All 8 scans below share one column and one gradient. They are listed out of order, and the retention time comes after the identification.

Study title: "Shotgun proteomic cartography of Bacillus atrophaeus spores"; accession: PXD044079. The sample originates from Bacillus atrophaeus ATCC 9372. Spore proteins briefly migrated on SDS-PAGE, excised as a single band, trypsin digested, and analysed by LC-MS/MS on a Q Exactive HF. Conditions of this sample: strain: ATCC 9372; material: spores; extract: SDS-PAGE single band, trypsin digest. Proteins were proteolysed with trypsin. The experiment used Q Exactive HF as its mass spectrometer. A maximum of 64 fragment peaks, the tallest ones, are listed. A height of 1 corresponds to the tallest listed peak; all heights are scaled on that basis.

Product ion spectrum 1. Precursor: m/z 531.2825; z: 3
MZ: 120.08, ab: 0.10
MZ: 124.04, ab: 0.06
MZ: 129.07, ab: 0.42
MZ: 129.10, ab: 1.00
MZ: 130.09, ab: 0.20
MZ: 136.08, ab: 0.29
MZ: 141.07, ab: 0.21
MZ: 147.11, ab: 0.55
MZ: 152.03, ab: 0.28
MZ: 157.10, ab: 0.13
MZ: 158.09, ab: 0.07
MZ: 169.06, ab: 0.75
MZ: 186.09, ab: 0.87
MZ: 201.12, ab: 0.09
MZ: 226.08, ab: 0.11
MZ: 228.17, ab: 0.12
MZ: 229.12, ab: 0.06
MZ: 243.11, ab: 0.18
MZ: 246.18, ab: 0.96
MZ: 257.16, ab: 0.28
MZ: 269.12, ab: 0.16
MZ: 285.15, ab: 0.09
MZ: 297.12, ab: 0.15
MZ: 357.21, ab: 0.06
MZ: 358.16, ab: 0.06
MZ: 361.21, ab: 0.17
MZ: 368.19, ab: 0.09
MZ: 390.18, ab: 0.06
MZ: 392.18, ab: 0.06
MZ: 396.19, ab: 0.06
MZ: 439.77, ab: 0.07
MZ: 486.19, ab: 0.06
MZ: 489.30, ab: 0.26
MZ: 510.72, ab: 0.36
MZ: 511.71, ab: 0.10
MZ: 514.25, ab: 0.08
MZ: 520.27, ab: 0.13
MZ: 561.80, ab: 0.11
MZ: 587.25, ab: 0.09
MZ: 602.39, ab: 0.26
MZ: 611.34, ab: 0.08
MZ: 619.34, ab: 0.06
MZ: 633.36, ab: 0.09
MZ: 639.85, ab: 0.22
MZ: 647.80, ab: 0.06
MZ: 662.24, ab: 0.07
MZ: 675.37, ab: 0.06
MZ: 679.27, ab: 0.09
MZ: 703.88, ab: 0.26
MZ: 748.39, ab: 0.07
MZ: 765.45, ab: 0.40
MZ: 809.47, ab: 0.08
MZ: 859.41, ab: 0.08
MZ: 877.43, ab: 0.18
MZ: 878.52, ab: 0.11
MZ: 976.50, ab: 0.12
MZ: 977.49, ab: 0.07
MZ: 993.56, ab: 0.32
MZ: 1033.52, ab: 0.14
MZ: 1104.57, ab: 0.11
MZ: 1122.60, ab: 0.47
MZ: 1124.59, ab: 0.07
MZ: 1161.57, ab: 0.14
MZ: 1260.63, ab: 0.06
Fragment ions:
* 147.11 = y1
* 246.18 = y2
* 361.21 = y3
* 489.30 = y4
* 602.39 = y5
* 765.45 = y6
* 878.52 = y7
* 439.77 = y7^2
* 993.56 = y8
* 1122.60 = y9
* 561.80 = y9^2
* 611.34 = y10^2
* 639.85 = y11^2
* 675.37 = y12^2
* 703.88 = y13^2
* 186.09 = b2
* 243.11 = b3
* 129.10 = y1-18
* 130.09 = y1-17
* 228.17 = y2-18
* 169.06 = b2-17
* 226.08 = b3-17
* 297.12 = b4-17
* 158.09 = a2
* 129.07 = int. GA
* 157.10 = int. GV
* 201.12 = int. VE-28
* 229.12 = int. VE
* 285.15 = int. GAGV
* 357.21 = int. IKD
* 358.16 = int. EDL
* 392.18 = int. DLY
* 520.27 = int. YIKD
* 136.08 = immonium Y
Peptide: GQGAGVEDLYIKDVK (prob. 99%)
RT: 67.5 min

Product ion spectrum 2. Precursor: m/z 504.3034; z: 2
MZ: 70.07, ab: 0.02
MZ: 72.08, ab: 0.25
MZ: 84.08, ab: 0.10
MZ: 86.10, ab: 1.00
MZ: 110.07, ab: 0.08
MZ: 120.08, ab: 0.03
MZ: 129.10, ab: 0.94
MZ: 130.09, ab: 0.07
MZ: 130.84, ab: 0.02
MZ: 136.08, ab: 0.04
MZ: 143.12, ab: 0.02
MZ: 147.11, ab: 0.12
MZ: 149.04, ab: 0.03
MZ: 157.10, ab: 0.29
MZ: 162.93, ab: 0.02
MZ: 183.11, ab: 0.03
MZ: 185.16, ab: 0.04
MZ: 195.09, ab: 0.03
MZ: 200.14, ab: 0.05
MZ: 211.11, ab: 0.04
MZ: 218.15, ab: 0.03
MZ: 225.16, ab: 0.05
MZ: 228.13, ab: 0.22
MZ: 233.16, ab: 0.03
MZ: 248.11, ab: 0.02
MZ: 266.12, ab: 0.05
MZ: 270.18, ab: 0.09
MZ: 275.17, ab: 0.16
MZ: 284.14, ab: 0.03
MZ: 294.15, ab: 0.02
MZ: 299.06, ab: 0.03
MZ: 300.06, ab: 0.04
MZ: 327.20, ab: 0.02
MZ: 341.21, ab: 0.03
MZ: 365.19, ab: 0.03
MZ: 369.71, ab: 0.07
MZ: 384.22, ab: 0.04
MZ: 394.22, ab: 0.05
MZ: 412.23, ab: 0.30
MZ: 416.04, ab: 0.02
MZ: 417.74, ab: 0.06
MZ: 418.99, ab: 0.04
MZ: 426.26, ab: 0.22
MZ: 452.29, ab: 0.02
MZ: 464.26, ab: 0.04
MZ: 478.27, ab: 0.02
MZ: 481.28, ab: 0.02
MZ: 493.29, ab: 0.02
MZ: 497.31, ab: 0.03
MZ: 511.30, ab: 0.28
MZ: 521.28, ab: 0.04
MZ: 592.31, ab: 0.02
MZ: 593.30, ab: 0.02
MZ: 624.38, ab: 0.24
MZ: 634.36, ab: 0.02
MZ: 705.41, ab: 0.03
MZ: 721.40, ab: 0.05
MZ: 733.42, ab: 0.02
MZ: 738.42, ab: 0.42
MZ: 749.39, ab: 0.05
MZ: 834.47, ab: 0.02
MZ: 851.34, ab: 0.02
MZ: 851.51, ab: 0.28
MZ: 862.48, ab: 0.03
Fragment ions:
* 147.11 = y1
* 218.15 = y2
* 275.17 = y3
* 412.23 = y4
* 511.30 = y5
* 624.38 = y6
* 738.42 = y7
* 369.71 = y7^2
* 851.51 = y8
* 426.26 = y8^2
* 157.10 = b2
* 270.18 = b3
* 384.22 = b4
* 497.31 = b5
* 130.09 = y1-17
* 200.14 = y2-18
* 394.22 = y4-18
* 721.40 = y7-17
* 834.47 = y8-17
* 417.74 = y8-17^2
* 129.10 = a2
* 195.09 = int. HG
* 228.13 = int. LN
* 266.12 = int. HGA
* 294.15 = int. VHG
* 327.20 = int. VLN
* 365.19 = int. VHGA
* 464.26 = int. NLVH
* 72.08 = immonium V
* 84.08 = immonium K-17
* 86.10 = immonium L/I
* 110.07 = immonium H
Peptide: GVLNLVHGAK (prob. 99%)
RT: 51.4 min

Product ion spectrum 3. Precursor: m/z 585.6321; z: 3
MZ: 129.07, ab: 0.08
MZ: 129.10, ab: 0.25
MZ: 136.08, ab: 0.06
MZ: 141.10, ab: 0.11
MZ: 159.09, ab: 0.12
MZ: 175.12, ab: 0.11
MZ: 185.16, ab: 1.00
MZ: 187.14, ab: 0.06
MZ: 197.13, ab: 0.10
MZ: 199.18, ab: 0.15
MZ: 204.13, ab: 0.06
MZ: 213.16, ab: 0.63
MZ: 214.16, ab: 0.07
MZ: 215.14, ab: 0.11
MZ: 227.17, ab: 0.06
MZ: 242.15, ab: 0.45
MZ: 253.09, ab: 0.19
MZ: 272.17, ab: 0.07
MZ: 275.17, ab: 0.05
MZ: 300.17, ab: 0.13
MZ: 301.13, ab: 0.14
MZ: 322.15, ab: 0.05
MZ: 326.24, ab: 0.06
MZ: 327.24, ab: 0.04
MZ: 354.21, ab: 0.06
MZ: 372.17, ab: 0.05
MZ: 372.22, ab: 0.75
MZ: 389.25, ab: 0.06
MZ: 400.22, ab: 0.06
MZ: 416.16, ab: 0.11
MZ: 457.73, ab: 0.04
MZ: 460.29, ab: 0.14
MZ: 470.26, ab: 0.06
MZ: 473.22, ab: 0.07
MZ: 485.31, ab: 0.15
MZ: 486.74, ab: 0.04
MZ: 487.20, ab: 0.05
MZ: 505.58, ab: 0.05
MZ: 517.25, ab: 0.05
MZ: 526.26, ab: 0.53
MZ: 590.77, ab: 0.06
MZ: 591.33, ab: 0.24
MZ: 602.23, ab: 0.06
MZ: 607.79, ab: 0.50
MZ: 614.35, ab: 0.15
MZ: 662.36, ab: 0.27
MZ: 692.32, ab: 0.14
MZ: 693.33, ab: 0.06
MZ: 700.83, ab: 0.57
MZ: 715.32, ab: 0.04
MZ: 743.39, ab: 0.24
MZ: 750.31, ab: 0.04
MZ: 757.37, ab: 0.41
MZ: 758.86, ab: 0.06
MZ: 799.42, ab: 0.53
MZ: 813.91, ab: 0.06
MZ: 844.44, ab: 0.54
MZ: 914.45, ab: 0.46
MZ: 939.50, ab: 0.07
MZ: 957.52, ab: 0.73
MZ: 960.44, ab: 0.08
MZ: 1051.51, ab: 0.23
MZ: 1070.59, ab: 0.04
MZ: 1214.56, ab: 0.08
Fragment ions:
* 175.12 = y1
* 389.25 = y3
* 460.29 = y4
* 591.33 = y5
* 662.36 = y6
* 799.42 = y7
* 400.22 = y7^2
* 914.45 = y8
* 457.73 = y8^2
* 1051.51 = y9
* 526.26 = y9^2
* 1214.56 = y10
* 607.79 = y10^2
* 700.83 = y11^2
* 757.37 = y12^2
* 813.91 = y13^2
* 129.07 = b2
* 242.15 = b3
* 372.22 = y3-17
* 517.25 = y9-18^2
* 692.32 = y11-17^2
* 187.14 = int. LT-28
* 197.13 = int. LT-18
* 199.18 = int. IL-28
* 215.14 = int. LT
* 227.17 = int. IL
* 253.09 = int. HD
* 272.17 = int. LW-28
* 300.17 = int. LW
* 301.13 = int. YH
* 416.16 = int. YHD
* 602.23 = int. WYHD
* 136.08 = immonium Y
* 159.09 = immonium W
Peptide: GAILWYHDHAMALTR (prob. 99%)
Likely also present: VILTEELPAGK, charge 2, m/z 585.34; its peaks: y2 204.13, b2 213.16, y3 275.17, b3 326.24, y5 485.31, y6 614.35, y7 743.39, y8 844.44, y9 957.52
RT: 75.4 min

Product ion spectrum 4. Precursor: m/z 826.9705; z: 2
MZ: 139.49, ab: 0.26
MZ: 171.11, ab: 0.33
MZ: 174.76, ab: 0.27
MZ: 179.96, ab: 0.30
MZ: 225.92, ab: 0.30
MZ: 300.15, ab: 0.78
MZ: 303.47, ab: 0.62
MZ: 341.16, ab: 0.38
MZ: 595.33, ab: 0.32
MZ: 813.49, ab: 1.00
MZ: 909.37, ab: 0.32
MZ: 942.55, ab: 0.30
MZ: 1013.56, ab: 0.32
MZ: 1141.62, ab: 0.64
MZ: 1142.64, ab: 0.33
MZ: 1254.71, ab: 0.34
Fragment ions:
* 813.49 = y7
* 1013.56 = y9
* 1141.62 = y10
* 1254.71 = y11
* 171.11 = b2
* 300.15 = b3
Peptide: VAEVLQAEPVKKADR (prob. 99%)
RT: 37.5 min

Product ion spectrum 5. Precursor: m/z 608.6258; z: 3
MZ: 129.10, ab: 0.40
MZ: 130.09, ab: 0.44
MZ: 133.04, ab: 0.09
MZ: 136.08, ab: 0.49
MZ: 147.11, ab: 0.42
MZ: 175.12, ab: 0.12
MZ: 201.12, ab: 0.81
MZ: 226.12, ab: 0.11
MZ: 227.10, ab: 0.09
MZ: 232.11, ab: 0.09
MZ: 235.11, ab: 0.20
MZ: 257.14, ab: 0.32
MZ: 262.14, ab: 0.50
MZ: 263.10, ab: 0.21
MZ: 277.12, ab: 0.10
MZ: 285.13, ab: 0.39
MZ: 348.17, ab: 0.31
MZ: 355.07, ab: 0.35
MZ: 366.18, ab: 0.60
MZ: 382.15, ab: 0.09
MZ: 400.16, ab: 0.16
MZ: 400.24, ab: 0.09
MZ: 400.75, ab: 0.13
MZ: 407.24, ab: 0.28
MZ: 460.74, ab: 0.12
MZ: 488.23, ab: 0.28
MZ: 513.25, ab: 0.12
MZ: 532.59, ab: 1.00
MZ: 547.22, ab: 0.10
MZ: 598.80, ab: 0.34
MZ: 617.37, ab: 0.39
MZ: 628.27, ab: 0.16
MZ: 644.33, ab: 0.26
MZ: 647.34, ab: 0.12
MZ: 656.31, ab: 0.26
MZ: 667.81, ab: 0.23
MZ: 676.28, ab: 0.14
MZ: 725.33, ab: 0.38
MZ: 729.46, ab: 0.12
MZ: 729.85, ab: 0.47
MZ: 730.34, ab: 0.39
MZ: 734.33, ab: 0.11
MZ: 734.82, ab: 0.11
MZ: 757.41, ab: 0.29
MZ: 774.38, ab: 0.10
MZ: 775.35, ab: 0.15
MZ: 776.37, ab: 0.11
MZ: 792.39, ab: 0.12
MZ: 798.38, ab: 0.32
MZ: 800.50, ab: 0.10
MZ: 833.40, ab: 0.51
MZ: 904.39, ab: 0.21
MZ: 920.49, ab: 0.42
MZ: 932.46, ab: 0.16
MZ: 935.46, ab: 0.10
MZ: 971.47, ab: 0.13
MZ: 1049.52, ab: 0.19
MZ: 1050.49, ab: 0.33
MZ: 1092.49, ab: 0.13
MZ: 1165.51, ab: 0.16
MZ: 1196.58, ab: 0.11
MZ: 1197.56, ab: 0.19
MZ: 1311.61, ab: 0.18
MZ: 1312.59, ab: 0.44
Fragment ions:
* 147.11 = y1
* 262.14 = y2
* 488.23 = y4
* 644.33 = y5
* 757.41 = y6
* 920.49 = y7
* 460.74 = y7^2
* 1049.52 = y8
* 1196.58 = y9
* 598.80 = y9^2
* 1311.61 = y10
* 656.31 = y10^2
* 729.85 = y11^2
* 798.38 = y12^2
* 532.59 = y12^3
* 366.18 = b3
* 513.25 = b4
* 628.27 = b5
* 775.35 = b6
* 904.39 = b7
* 129.10 = y1-18
* 130.09 = y1-17
* 348.17 = b3-18
* 201.12 = a2
* 227.10 = int. PE
* 235.11 = int. FD-28
* 257.14 = int. HF-28
* 263.10 = int. FD
* 277.12 = int. FE
* 285.13 = int. HF
* 400.16 = int. HFD
* 136.08 = immonium Y
Peptide: DIHFDFEYLRPEDK (prob. 99%)
Likely also present: HGIVPIIC(cam)VGETLEER, charge 3, m/z 607.99; its peaks: y1 175.12, b4 407.24, b6 617.37, y7 833.40, y8 932.46, y9 1092.49
RT: 101.1 min

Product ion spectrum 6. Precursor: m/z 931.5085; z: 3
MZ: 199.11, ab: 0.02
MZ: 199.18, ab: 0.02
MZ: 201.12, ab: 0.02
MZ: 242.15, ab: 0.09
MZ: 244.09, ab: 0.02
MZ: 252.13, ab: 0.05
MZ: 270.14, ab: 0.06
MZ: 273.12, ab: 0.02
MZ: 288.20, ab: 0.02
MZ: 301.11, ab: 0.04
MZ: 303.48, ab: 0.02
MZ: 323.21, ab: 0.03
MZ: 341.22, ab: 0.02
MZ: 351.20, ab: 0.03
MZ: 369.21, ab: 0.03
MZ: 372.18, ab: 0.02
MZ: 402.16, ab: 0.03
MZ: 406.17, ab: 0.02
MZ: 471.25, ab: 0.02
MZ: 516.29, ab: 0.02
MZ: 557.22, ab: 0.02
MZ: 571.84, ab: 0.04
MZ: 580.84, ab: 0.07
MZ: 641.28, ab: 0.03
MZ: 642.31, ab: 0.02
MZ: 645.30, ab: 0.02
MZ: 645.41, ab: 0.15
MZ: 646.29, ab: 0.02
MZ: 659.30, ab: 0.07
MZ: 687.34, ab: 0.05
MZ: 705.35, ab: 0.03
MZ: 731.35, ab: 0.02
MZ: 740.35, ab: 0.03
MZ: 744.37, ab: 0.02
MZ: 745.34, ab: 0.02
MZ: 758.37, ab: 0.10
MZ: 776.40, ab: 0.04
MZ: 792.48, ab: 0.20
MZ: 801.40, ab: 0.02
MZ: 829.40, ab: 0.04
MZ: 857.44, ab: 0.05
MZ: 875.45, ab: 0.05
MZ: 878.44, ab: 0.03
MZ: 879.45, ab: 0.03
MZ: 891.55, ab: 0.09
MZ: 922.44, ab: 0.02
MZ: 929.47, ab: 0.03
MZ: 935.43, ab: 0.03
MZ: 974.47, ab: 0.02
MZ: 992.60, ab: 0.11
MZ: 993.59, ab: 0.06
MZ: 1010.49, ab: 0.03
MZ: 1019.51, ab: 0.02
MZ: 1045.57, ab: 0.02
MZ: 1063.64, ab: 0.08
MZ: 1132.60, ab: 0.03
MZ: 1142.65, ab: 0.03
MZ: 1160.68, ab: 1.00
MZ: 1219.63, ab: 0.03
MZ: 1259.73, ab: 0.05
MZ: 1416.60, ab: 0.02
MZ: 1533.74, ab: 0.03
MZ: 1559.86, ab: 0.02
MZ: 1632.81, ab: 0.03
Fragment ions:
* 288.20 = y2
* 645.41 = y5
* 323.21 = y5^2
* 792.48 = y6
* 891.55 = y7
* 992.60 = y8
* 1063.64 = y9
* 1160.68 = y10
* 580.84 = y10^2
* 1259.73 = y11
* 1559.86 = y15
* 242.15 = b2
* 705.35 = b7
* 776.40 = b8
* 875.45 = b9
* 1019.51 = b11
* 1132.60 = b12
* 1533.74 = b17
* 1632.81 = b18
* 1142.65 = y10-18
* 571.84 = y10-18^2
* 687.34 = b7-18
* 758.37 = b8-18
* 857.44 = b9-18
* 201.12 = int. TV
* 252.13 = int. PAT-18
* 270.14 = int. PAT
* 273.12 = int. TGGG
* 301.11 = int. GGGE
* 369.21 = int. VPAT
Peptide: IQYGGSVAVSGLTGGGEVPATVFPFILR (prob. 99%)
RT: 120.5 min

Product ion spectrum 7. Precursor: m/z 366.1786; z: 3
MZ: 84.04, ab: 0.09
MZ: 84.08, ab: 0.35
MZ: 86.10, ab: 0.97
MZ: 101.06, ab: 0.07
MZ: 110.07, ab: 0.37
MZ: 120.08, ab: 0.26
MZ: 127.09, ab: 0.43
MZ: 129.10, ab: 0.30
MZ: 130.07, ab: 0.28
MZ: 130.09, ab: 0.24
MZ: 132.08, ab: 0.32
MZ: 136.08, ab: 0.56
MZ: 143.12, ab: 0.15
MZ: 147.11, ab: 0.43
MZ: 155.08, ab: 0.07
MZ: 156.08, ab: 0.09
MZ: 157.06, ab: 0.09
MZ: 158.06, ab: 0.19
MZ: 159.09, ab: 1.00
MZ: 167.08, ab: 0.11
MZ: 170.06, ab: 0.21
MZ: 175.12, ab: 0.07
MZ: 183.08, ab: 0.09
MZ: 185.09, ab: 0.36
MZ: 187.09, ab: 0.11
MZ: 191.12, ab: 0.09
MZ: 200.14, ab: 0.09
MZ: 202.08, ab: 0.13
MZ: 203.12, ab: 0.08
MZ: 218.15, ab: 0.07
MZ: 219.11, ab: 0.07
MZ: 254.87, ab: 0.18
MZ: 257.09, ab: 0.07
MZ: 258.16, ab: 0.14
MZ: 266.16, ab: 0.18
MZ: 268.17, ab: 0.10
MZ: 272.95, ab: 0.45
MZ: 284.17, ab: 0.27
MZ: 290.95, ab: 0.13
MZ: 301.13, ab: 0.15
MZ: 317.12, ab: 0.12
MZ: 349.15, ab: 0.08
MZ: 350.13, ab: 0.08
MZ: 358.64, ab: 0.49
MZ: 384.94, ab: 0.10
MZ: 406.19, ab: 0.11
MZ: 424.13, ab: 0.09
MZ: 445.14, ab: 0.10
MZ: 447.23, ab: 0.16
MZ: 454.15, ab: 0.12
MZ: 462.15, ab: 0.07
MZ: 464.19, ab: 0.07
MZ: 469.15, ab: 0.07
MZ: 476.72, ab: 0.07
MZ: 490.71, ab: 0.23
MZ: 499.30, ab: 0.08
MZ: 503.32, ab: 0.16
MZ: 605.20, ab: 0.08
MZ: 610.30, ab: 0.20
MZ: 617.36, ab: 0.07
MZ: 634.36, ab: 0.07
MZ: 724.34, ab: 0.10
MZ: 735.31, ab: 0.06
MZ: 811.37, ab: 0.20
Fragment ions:
* 147.11 = y1
* 284.17 = y2
* 447.23 = y3
* 610.30 = y4
* 724.34 = y5
* 811.37 = y6
* 406.19 = y6^2
* 129.10 = y1-18
* 130.09 = y1-17
* 266.16 = y2-18
* 490.71 = y7-17^2
* 258.16 = a2
* 464.19 = int. YYH
* 84.08 = immonium K-17
* 110.07 = immonium H
* 136.08 = immonium Y
* 159.09 = immonium W
Peptide: VWSNYYHK (prob. 98%)
RT: 38.0 min

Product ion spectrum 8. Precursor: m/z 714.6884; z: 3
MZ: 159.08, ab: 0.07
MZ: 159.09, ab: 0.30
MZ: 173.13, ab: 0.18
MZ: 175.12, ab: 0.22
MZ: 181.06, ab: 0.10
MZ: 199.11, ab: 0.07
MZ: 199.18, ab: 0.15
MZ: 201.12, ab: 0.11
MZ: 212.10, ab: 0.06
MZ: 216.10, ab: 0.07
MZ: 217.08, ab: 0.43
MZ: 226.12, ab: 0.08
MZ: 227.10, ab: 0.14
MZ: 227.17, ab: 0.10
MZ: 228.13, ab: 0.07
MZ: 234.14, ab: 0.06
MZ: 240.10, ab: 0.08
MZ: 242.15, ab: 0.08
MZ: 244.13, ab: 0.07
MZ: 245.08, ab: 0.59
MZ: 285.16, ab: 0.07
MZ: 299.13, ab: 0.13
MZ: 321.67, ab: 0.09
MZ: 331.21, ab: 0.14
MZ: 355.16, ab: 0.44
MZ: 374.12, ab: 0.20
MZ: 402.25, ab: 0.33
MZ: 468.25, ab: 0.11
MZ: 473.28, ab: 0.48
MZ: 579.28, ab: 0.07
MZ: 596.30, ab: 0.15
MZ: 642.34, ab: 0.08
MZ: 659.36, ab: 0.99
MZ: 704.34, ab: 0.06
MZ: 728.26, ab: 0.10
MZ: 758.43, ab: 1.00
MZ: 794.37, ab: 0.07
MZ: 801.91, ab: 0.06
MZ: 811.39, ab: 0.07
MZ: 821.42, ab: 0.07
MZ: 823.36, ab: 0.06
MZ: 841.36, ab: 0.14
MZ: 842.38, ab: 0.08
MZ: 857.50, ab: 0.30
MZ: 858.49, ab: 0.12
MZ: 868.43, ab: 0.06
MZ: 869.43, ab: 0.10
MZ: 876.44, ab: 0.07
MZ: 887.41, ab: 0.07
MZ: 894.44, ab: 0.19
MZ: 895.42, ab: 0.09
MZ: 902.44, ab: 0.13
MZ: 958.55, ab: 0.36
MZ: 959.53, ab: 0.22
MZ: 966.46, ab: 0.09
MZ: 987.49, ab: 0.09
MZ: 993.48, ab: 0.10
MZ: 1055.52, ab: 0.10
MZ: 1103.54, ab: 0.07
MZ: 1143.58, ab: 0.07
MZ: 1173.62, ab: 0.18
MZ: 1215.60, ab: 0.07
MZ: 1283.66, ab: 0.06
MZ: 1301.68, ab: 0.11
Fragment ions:
* 175.12 = y1
* 331.21 = y3
* 402.25 = y4
* 473.28 = y5
* 659.36 = y6
* 758.43 = y7
* 857.50 = y8
* 958.55 = y9
* 1173.62 = y11
* 1301.68 = y12
* 245.08 = b2
* 374.12 = b3
* 728.26 = b6
* 841.36 = b7
* 642.34 = y6-17
* 321.67 = y6-17^2
* 217.08 = a2
* 173.13 = int. TV-28
* 199.11 = int. EP-28
* 201.12 = int. TV
* 216.10 = int. QS
* 227.10 = int. EP
* 228.13 = int. AGV
* 242.15 = int. QI
* 355.16 = int. PEQ
* 468.25 = int. PEQI
* 596.30 = int. PEQIQ
* 159.09 = immonium W
Peptide: DEEPEQIQSQTVVWAAGVR (prob. 99%)
RT: 106.3 min